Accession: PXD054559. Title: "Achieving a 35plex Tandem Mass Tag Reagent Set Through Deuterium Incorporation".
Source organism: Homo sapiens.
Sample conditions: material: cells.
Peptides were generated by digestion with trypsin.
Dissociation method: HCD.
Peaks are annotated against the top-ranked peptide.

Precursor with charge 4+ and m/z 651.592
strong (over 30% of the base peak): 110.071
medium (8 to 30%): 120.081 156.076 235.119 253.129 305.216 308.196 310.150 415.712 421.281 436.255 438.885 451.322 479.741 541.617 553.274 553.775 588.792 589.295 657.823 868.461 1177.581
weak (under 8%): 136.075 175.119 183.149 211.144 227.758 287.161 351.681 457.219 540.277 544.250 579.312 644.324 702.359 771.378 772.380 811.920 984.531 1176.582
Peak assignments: 110.071 imm H, 120.081 imm F, 156.076 y1, 183.149 PL-CO internal, 211.144 PL internal, 235.119 y2-H2O, 253.129 y2, 287.161 b2 2+, 305.216 intact tag, 308.196 PPL internal, 310.150 y3, 351.681 b3 2+, 415.712 b4 2+, 421.281 PPLL internal, 436.255 b1, 457.219 y4, 479.741 b5 2+, 544.250 y5, 553.274 b6 2+, 588.792 b7 2+, 589.295 b7 2+ isotope, 702.359 b3, 771.378 y7, 1176.582 b7
Proposed sequence: (+304.21)-MHEQQFAHPPLLVLNSFGPH
Chance of being right: 0.99
Mods: a TMTpro tag on the N-terminus; Elemental formula: C114[13C]7H180N30[15N]2O30S; Calculated monoisotopic mass: 2602.3439 Da; Matched intensity: 72%; Cleavages seen: 13 of 19; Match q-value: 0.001; From protein: Suppressor of SWI4 1 homolog (PPAN, Q9NQ55); Residues: 130-149; Precursor neutral mass: 2602.339 Da; Specificity: one end was not made by the enzyme; Order not fixed by the main ion series: H8-V13, L14-N15